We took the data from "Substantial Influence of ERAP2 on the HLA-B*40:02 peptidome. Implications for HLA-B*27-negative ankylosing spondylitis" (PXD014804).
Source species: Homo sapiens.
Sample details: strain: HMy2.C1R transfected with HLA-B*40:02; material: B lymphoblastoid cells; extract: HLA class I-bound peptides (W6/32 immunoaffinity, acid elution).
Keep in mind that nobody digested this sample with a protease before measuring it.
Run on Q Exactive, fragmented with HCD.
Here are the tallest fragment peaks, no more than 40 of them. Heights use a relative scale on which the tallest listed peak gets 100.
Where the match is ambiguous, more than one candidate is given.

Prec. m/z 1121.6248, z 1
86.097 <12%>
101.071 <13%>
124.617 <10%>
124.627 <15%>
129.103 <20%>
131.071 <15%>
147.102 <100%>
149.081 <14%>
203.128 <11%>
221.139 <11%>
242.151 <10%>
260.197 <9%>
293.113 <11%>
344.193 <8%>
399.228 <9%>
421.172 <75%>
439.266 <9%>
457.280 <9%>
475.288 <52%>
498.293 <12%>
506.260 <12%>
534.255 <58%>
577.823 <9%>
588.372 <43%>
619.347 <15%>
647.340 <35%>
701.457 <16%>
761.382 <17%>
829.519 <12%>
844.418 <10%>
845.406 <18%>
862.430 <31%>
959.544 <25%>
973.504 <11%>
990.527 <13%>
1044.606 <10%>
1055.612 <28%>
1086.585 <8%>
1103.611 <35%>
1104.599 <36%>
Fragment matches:
y2+ +KL	260.197
y4+ +NT	475.288
y5+ +L	588.372
y6+ +I	701.457
y7+ +Q	829.519
b2+ +YE	293.113
b3+ +Q	421.172
b4+ +I	534.255
b5+ +L	647.340
b6+ +N	761.382
b7+ +T	862.430
b8+ +K	990.527
y4-H2O+	457.280
b7-H2O+	844.418
b7-NH3+	845.406
b8-NH3+	973.504
a4+	506.260
a5+	619.347
precursor-H2O+	1103.611
precursor-NH3+	1104.599
internal-QI	242.151
internal-NTK	344.193
L/I immonium	86.097
Q immonium	101.071
Top candidate: YEQILNTKL (0.99)
Modified residues: none
Chemical formula: C51H84N12O16
Error: +4.2 ppm
Matched intensity: 65%
Taxon: Homo sapiens
Neutral mass: 1120.618 Da